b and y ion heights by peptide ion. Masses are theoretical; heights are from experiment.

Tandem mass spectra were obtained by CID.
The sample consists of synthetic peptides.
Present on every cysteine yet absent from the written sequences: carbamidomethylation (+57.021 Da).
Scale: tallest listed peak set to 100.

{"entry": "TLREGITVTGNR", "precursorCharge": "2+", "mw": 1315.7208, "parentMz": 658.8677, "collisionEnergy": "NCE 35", "mz_values": [215.1390, 289.1619, 324.1772, 335.6978, 346.1833, 371.2401, 380.7192, 386.2216, 409.2299, 435.7558, 447.2310, 486.2797, 500.2827, 546.2994, 551.8018, 557.3042, 608.3439, 647.3471, 670.3882, 760.4312, 771.4359, 817.4526, 870.5043, 946.4952, 971.5520, 1028.5735, 1102.5963, 1142.6165], "intensity_values": [7, 3, 3, 3, 9, 34, 3, 3, 3, 3, 34, 7, 27, 23, 33, 14, 17, 62, 20, 15, 15, 94, 42, 100, 33, 16, 1, 55], "ion": ["b2", "y2", "y6++", "b6++", "y3", "b3", "y7++", "b7++", "y8++", "b8++", "y4", "b9++", "b4", "y5", "y10++", "b5", "y11++", "y6", "b6", "y7", "b7", "y8", "b8", "y9", "b9", "b10", "y10", "b11"]}

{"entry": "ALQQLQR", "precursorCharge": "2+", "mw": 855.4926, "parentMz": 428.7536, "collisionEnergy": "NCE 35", "mz_values": [175.1190, 185.1284, 272.6637, 303.1775, 313.1870, 336.6930, 393.2350, 416.2616, 441.2456, 544.3202, 554.3297, 672.3787, 682.3882, 785.4628], "intensity_values": [26, 26, 1, 42, 18, 100, 14, 26, 7, 67, 24, 79, 19, 1], "ion": ["y1", "b2", "y4++", "y2", "b3", "y5++", "y6++", "y3", "b4", "y4", "b5", "y5", "b6", "y6"]}

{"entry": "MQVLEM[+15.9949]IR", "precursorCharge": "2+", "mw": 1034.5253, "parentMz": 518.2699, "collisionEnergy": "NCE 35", "mz_values": [175.1190, 260.1064, 288.2030, 339.1862, 359.1747, 388.7204, 435.2384, 452.7497, 472.2588, 564.2810, 601.3014, 677.3651, 748.3368, 776.4335, 861.4209, 904.4921], "intensity_values": [3, 47, 4, 1, 29, 2, 7, 8, 12, 25, 3, 60, 3, 100, 5, 4], "ion": ["y1", "b2", "y2", "y5++", "b3", "y6++", "y3", "y7++", "b4", "y4", "b5", "y5", "b6", "y6", "b7", "y7"]}

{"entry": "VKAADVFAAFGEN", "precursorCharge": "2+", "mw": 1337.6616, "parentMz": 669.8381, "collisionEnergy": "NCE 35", "mz_values": [228.1707, 262.1034, 292.6738, 299.2078, 319.1248, 366.2080, 370.2449, 401.7265, 437.2451, 466.1932, 485.2718, 510.7793, 537.2303, 539.2900, 584.3402, 603.8113, 608.2675, 620.3038, 731.4086, 755.3359, 802.4457, 854.4043, 873.4828, 969.4312, 1020.5513, 1040.4684, 1077.5728, 1111.5055, 1206.6154, 1239.6005], "intensity_values": [4, 3, 1, 5, 16, 1, 5, 1, 3, 53, 18, 2, 30, 2, 69, 35, 35, 1, 52, 66, 56, 11, 100, 6, 81, 2, 12, 11, 21, 1], "ion": ["b2", "y2", "b6++", "b3", "y3", "b7++", "b4", "b8++", "b9++", "y4", "b5", "b10++", "y5", "b11++", "b6", "b12++", "y6", "y12++", "b7", "y7", "b8", "y8", "b9", "y9", "b10", "y10", "b11", "y11", "b12", "y12"]}

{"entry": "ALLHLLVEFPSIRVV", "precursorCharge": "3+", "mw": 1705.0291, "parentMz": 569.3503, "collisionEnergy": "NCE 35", "mz_values": [185.1284, 187.1315, 217.1547, 218.1394, 287.1896, 298.2125, 331.2234, 335.7159, 373.2558, 380.7576, 409.2502, 445.2789, 486.3398, 518.8131, 523.3057, 573.3719, 579.8477, 610.8555, 661.4396, 667.3976, 670.4246, 704.9192, 745.4481, 760.5080, 761.4612, 794.9823, 817.4930, 889.5505, 946.5356, 1036.6190], "intensity_values": [1, 1, 1, 1, 1, 1, 2, 51, 3, 5, 23, 7, 8, 100, 21, 2, 1, 5, 4, 2, 51, 1, 7, 6, 4, 10, 5, 14, 1, 17], "ion": ["b2", "y3++", "y2", "b4++", "y5++", "b3", "b6++", "y6++", "y3", "b7++", "y7++", "b8++", "y4", "b9++", "y9++", "y5", "y10++", "b11++", "b6", "b12++", "y6", "y12++", "b13++", "b7", "y13++", "b14++", "y7", "b8", "y8", "b9"]}

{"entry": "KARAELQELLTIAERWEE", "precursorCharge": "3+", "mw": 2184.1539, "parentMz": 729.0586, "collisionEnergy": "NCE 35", "mz_values": [214.1424, 277.1030, 310.1454, 335.2057, 356.2405, 399.2350, 410.1852, 427.2776, 463.1823, 517.2511, 520.2984, 556.3202, 576.8404, 619.2834, 627.3643, 630.3351, 669.4042, 683.9062, 694.8564, 719.4248, 748.3260, 783.9461, 797.4628, 815.4278, 819.3632, 861.9967, 915.4677, 926.5054, 932.4472, 955.0363, 993.5182, 1019.5576, 1033.4949, 1039.5895, 1146.5790, 1152.6736, 1253.7212, 1259.6631, 1366.8053, 1388.7056], "intensity_values": [1, 4, 2, 1, 3, 1, 1, 1, 8, 4, 20, 5, 53, 29, 26, 6, 7, 44, 9, 69, 31, 14, 4, 2, 52, 48, 4, 8, 19, 99, 1, 100, 20, 4, 7, 4, 1, 1, 1, 1], "ion": ["b4++", "y2", "y4++", "b6++", "b3", "b7++", "y6++", "b4", "y3", "y8++", "b9++", "b5", "b10++", "y4", "b11++", "y10++", "b6", "b12++", "y11++", "b13++", "y5", "b14++", "b7", "y13++", "y6", "b15++", "y15++", "b8", "y7", "b16++", "y16++", "b17++", "y8", "b9", "y9", "b10", "b11", "y10", "b12", "y11"]}

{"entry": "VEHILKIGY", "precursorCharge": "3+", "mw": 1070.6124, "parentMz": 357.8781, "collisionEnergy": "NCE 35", "mz_values": [182.0812, 229.1183, 239.1026, 240.1343, 296.6763, 352.1867, 353.7285, 360.7238, 366.1772, 417.2658, 422.2580, 445.7766, 479.2613, 480.2816, 486.7793, 592.3453, 593.3657, 706.4498, 720.4403], "intensity_values": [6, 4, 2, 1, 2, 7, 1, 1, 9, 1, 11, 6, 7, 16, 100, 1, 11, 4, 1], "ion": ["y1", "b2", "y2", "b4++", "b5++", "y3", "y6++", "b6++", "b3", "b7++", "y7++", "b8++", "b4", "y4", "y8++", "b5", "y5", "y6", "b6"]}

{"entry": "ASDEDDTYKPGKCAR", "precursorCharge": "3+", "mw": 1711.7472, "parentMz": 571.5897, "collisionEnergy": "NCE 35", "mz_values": [159.0764, 175.1190, 246.1561, 267.6445, 274.1034, 296.1552, 344.6816, 403.1460, 406.1867, 408.7291, 490.2607, 513.2065, 518.1729, 534.2817, 540.7845, 561.7329, 590.2437, 591.3032, 598.2980, 633.1998, 654.2911, 655.8115, 688.3559, 720.3328, 734.2475, 734.3065, 769.8250, 777.8463, 816.4509, 821.3623, 897.3109, 979.5142, 1025.4058, 1080.5619, 1122.4586, 1179.4800], "intensity_values": [1, 1, 1, 1, 2, 1, 7, 2, 1, 4, 3, 2, 2, 2, 14, 1, 1, 1, 17, 1, 1, 36, 9, 34, 1, 1, 2, 100, 1, 23, 1, 1, 1, 1, 1, 1], "ion": ["b2", "y1", "y2", "y4++", "b3", "y5++", "y6++", "b4", "y3", "y7++", "y8++", "b9++", "b5", "y4", "y9++", "b10++", "b11++", "y5", "y10++", "b6", "b12++", "y11++", "y6", "y12++", "b7", "b13++", "b14++", "y13++", "y7", "y14++", "b8", "y8", "b9", "y9", "b10", "b11"]}